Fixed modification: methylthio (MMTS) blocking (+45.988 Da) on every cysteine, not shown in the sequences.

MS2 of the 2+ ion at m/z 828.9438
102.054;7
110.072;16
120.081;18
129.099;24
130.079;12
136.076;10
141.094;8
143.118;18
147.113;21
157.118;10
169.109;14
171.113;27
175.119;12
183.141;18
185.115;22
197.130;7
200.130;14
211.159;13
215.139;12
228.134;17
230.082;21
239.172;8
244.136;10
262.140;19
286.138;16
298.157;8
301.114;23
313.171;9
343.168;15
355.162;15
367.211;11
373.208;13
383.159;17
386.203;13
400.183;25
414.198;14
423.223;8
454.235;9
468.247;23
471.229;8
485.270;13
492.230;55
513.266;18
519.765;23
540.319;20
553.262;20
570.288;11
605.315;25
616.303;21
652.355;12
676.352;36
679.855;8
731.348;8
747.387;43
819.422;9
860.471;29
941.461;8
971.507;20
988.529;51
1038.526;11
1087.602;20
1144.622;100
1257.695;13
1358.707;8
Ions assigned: 102.054 = imm E, 143.118 = a2, 147.113 = y1, 171.113 = b2, 197.130 = internal IT-H2O, 215.139 = internal IT, 228.134 = internal NL, 262.140 = y2, 286.138 = b3, 301.114 = internal ADN, 383.159 = b4-NH3, 400.183 = b4, 414.198 = internal ADNL, 485.270 = a5, 492.230 = y4, 513.266 = b5, 553.262 = b6-NH3, 570.288 = b6, 605.315 = y5, 676.352 = y6, 747.387 = y7, 860.471 = y8, 971.507 = y9-NH3, 988.529 = y9, 1087.602 = y10, 1144.622 = y11, 1257.695 = y12
Candidates: {"VADNLGVQLAAITEDK": 0.99}
Mods: none; Formula: C71H121N19O26; Precursor mass error: +0.0 ppm; Explained intensity: 58%; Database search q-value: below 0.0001; Taxon: Gallus gallus; Precursor neutral mass: 1655.873 Da

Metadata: Sample species: Gallus gallus. The sample: strain: specific-pathogen-free White Leghorn; material: spleen; time: 4 days post-infection. Proteolysis: trypsin. Data acquired on Q Exactive.